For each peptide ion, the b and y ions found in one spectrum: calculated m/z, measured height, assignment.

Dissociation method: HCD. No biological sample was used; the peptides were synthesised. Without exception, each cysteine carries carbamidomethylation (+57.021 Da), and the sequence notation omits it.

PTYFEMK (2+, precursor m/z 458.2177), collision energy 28
818.375=999 [y6] / 769.323=19 [b6] /
717.328=750 [y5] / 638.282=155 [b5] /
554.264=212 [y4] / 509.239=42 [b4] /
407.196=70 [y3] / 362.171=64 [b3] /
278.153=445 [y2] / 199.108=281 [b2] /
147.113=178 [y1]

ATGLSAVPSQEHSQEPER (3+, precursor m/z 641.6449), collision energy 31
1323.592=133 [y11] / 1226.540=21 [y10] /
1011.449=28 [y8] / 882.406=68 [y7] /
875.921=49 [y16++] / 847.411=15 [y15++] /
790.869=193 [y14++] / 747.353=102 [y13++] /
745.348=69 [y6] / 711.834=144 [y12++] /
697.339=12 [b14++] / 662.300=999 [y11++] /
658.315=85 [y5] / 613.773=67 [y10++] /
530.257=28 [y4] / 501.267=28 [b6] /
430.230=15 [b5] / 401.214=88 [y3] /
373.177=12 [y6++] / 343.198=28 [b4] /
230.114=60 [b3] / 175.119=59 [y1] /
173.092=95 [b2]

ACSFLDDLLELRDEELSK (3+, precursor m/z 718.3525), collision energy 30
961.491=999 [y16++] / 917.975=313 [y15++] /
844.441=424 [y14++] / 787.899=255 [y13++] /
730.386=123 [y12++] / 672.872=60 [y11++] /
559.788=38 [y9++] / 347.229=46 [y3] /
319.107=59 [b3] / 234.145=67 [y2] /
232.075=236 [b2] / 147.113=46 [y1]

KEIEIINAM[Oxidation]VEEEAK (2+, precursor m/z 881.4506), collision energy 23
1504.756=136 [y13] / 1391.672=191 [y12] /
1286.666=143 [b11] / 1262.630=421 [y11] /
1149.546=970 [y10] / 1036.462=999 [y9] /
922.419=194 [y8] / 851.382=186 [y7] /
840.483=171 [b7] / 817.403=125 [y14++] /
726.440=821 [b6] / 613.356=914 [b5] /
500.271=413 [b4] / 371.229=441 [b3] /
218.150=435 [y2]

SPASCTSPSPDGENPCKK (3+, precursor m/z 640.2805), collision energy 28
1228.563=143 [y11] / 1044.478=268 [y9] /
875.356=149 [b9] / 867.875=599 [y16++] /
832.356=999 [y15++] / 788.840=556 [y14++] /
708.825=419 [y13++] / 691.272=185 [b7] /
658.301=357 [y12++] / 614.785=505 [y11++] /
566.259=178 [y10++] / 532.291=131 [y4] /
522.743=850 [y9++] / 416.703=245 [y7++] /
343.161=172 [b4] / 256.129=360 [b3] /
185.092=440 [b2] / 147.113=130 [y1]

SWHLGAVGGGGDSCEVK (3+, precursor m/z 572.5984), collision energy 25
1064.468=21 [y11] / 979.474=33 [b11] /
965.399=968 [y10] / 922.453=80 [b10] /
908.378=420 [y9] / 865.432=223 [b9] /
851.356=539 [y8] / 808.410=456 [b8] /
794.335=646 [y7] / 751.389=914 [b7] /
737.313=444 [y6] / 735.807=122 [b15++] /
721.838=55 [y15++] / 671.286=61 [b14++] /
652.320=999 [b6] / 622.286=664 [y5] /
591.270=52 [b13++] / 581.283=147 [b5] /
547.754=90 [b12++] / 535.254=268 [y4] /
532.737=130 [y11++] / 524.262=162 [b4] /
490.241=37 [b11++] / 483.203=770 [y10++] /
461.730=99 [b10++] / 454.693=577 [y9++] /
433.219=100 [b9++] / 426.182=624 [y8++] /
411.178=152 [b3] / 404.709=52 [b8++] /
397.671=175 [y7++] / 376.198=127 [b7++] /
375.224=79 [y3] / 369.160=90 [y6++] /
326.664=36 [b6++] / 311.647=83 [y5++] /
274.119=33 [b2] / 268.131=19 [y4++] /
246.181=203 [y2] / 147.113=504 [y1]